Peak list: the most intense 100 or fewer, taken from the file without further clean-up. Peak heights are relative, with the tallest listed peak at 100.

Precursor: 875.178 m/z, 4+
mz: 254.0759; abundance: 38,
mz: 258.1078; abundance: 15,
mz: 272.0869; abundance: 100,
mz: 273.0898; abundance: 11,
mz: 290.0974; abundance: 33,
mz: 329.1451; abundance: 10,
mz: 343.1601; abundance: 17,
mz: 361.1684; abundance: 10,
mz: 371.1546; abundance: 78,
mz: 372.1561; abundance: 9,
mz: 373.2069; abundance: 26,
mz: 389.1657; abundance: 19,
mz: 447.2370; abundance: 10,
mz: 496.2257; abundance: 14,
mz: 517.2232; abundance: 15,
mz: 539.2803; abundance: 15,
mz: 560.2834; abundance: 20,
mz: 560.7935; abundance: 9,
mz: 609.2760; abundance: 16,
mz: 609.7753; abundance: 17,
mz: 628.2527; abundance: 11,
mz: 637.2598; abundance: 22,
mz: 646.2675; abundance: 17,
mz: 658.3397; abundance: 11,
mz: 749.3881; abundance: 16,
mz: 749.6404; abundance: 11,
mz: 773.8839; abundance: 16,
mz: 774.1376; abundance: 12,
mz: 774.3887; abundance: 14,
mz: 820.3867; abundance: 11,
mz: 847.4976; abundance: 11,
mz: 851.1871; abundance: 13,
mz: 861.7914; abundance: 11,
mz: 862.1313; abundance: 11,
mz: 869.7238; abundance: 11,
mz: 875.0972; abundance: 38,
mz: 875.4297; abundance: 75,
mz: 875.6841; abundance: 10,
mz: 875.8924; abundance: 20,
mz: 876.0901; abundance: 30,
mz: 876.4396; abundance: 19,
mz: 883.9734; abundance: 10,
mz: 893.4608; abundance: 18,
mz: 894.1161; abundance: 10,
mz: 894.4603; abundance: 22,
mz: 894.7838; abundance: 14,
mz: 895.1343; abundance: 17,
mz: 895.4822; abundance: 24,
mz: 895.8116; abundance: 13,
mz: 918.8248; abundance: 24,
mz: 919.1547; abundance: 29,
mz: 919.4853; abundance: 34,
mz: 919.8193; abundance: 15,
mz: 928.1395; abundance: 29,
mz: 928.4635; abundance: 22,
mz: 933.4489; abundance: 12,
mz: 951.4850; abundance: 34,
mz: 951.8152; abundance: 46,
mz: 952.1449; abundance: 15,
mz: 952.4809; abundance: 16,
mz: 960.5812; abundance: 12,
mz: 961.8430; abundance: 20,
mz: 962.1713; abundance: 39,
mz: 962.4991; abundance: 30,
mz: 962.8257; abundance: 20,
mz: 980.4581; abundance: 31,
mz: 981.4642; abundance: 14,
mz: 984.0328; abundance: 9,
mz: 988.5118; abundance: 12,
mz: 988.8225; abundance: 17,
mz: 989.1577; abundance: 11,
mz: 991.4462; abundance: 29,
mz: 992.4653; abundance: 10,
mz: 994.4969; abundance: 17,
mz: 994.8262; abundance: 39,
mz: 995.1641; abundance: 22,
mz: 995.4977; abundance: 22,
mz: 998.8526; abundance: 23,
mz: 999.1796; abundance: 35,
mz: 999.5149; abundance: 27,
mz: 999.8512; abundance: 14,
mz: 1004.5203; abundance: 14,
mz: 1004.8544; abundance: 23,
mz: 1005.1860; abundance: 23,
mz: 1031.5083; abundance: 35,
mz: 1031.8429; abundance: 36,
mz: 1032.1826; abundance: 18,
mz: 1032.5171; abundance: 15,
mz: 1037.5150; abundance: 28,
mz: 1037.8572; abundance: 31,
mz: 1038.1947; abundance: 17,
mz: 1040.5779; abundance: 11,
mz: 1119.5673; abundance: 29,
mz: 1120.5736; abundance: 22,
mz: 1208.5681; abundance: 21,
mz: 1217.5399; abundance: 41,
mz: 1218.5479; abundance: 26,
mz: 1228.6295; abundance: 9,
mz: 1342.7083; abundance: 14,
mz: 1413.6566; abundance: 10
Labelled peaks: [(373.2069, "y3"), (637.2598, "y5"), (991.4462, "y8"), (496.2257, "y8++"), (1217.5399, "y10"), (609.2760, "y10++"), (1413.6566, "y12"), (820.3867, "y14++"), (894.1161, "y24+++"), (951.4850, "y26+++"), (994.4969, "y27+++"), (290.0974, "b3"), (389.1657, "b4"), (517.2232, "b5"), (646.2675, "b6"), (539.2803, "y5-H3PO4"), (893.4608, "y8-H3PO4"), (447.2370, "y8-H3PO4++"), (1119.5673, "y10-H3PO4"), (560.2834, "y10-H3PO4++"), (658.3397, "y12-H3PO4++"), (883.9734, "y16-H3PO4++"), (272.0869, "b3-H2O"), (371.1546, "b4-H2O"), (628.2527, "b6-H2O"), (361.1684, "a4"), (258.1078, "int. QE"), (329.1451, "int. QEA"), (273.0898, "b3-H2O M+1"), (372.1561, "b4-H2O M+1"), (560.7935, "y10-H3PO4++ M+1"), (609.7753, "y10++ M+1"), (894.4603, "y24+++ M+1"), (894.7838, "y24+++ M+2"), (951.8152, "y26+++ M+1"), (952.1449, "y26+++ M+2"), (952.4809, "y26+++ M+3"), (992.4653, "y8 M+1"), (994.8262, "y27+++ M+1"), (995.1641, "y27+++ M+2"), (995.4977, "y27+++ M+3"), (1120.5736, "y10-H3PO4 M+1"), (1218.5479, "y10 M+1")]
Peptide matches:
- DSSVQEATSTSDILKAPKPEPVPEPKEPS(+79.97)PEK (prob. 99%)
PTMs: phosphorylation on S29
Monoisotopic mass: 3496.6862 Da
Bonds covered: 11 of 31
Species: Mus musculus

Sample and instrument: In terms of species, the sample is from Mus musculus. Sample conditions: strain: E14TG2a embryonic stem cells; material: nuclear extract; genotype: control (no tagged E2F6); treatment: anti-HA immunoprecipitation. Acquisition instrument: Q Exactive Plus.